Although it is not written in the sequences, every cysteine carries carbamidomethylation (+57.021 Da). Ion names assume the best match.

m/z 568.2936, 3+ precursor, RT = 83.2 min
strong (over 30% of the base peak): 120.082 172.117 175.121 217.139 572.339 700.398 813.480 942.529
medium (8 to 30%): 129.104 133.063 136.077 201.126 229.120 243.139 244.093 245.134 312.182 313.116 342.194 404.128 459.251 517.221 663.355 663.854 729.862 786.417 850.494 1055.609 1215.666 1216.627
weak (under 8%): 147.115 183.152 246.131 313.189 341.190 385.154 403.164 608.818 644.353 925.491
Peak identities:
- 175.121: y1 +R
- 312.182: y2 +H
- 459.251: y3 +F
- 572.339: y4 +L
- 700.398: y5 +Q
- 813.480: y6 +L
- 942.529: y7 +E
- 1055.609: y8 +L
- 729.862: y11^2 +DQC
- 786.417: y12^2 +L
- 245.134: b2 +ML
- 342.194: y5-NH3^2
- 925.491: y7-NH3
- 663.355: y10-H2O^2
- 217.139: a2
- 201.126: internal LD-CO
- 229.120: internal LD
- 243.139: internal LE
- 404.128: internal DQC
- 120.082: immonium F
- 663.854: y10-H2O^2 13C
Ranked matches:
1) MLDQCLELQLFHR (99%)
Modifications: only the fixed ones
Calculated monoisotopic mass: 1701.8331 Da
Cleavages seen: 10 of 12
Order taken from the database: D3-C5

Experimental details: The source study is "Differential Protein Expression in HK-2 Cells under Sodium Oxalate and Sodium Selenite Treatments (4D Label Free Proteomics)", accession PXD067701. Biological source: Homo sapiens. Sample details: strain: HK-2; material: cells. The peptides result from digestion with trypsin. Acquired on Q Exactive with HCD.